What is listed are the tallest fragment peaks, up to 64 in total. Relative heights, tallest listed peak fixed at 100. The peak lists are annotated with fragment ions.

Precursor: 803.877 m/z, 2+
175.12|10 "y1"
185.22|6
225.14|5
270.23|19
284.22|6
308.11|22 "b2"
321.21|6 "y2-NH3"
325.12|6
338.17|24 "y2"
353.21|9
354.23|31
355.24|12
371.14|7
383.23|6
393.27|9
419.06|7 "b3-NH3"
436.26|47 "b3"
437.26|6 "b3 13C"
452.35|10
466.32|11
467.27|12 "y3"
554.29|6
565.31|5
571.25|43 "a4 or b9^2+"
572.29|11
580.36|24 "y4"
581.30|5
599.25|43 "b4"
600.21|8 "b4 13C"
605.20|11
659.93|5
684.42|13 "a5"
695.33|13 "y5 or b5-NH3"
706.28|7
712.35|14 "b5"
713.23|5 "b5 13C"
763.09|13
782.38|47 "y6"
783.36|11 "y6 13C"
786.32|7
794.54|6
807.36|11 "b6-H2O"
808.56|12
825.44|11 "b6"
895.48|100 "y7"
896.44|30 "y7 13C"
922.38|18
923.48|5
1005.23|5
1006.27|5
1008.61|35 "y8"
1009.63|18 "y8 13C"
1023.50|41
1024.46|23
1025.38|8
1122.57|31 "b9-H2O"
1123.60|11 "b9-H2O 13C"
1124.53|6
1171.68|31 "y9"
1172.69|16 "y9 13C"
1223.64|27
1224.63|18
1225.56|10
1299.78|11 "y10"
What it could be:
1. RC[Trioxidation]QYILSDLEYR 90%
Modifications: trioxidation on C2
Share of listed intensity explained: 63%
Organism: Homo sapiens
Stretches of unproven order: R1-C2, S7-D8

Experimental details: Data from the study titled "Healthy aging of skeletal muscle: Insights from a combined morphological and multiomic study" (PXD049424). Organism(s): Homo sapiens. Proteolysis was carried out with trypsin. Spectra were recorded on Orbitrap Fusion Lumos using HCD fragmentation. Fragment masses are of low resolution, good to about 0.5 m/z.